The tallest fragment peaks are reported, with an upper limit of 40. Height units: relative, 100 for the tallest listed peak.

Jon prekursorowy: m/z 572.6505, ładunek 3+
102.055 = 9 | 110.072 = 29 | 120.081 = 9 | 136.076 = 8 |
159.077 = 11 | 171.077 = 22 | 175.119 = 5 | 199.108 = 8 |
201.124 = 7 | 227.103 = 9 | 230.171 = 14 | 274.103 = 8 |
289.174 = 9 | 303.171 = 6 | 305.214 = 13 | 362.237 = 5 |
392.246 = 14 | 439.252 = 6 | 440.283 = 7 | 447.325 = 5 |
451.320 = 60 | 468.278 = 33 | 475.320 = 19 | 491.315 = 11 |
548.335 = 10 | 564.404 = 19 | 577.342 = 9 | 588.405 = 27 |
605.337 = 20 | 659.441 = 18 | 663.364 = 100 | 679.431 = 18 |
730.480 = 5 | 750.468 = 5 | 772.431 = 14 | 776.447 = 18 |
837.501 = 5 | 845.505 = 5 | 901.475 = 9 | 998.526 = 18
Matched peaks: y1 175.12, y7 772.43, y8 901.48, y9 998.53, b1 468.28, b2 605.34, b2^2+ 303.17, a1 440.28, a2 577.34, imm. E 102.06, imm. H 110.07, imm. Y 136.08, whole tag 305.21
Match: (tmtpro)-YHLPEAELLNGR
Estimated probability: 99%
Other possibilities: nothing close
Molecular formula: C71[13C]7H123N19[15N]2O22
Theoretical neutral mass: 1714.9327 Da
Precursor error: -1.8 ppm
Intensity explained: 29%
Bond coverage: 6 of 11
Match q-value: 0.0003
Neutral mass: 1714.930 Da
Stretches of unproven order: A6-G11
Probable second peptide in the scan: (tmtpro)-SVGDLTSADLK(tmtpro) (3+, m/z 572.00): y1 451.32, b2 491.32, b3 548.34, y2 564.40, b4 663.36, y3 679.43, y4 750.47, b5 776.45, y5 837.50

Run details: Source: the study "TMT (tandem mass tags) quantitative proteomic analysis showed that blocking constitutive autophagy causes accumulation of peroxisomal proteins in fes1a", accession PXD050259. Derived from Arabidopsis thaliana. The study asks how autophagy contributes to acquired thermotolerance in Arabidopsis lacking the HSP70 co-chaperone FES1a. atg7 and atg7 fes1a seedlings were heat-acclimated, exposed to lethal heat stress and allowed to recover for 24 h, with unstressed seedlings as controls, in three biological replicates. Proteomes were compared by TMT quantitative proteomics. Recorded for this sample: material: seedlings; medium: MS solid medium. Proteolysis: trypsin. Mass spectrometer: Q Exactive HF. Fragmentation method: HCD.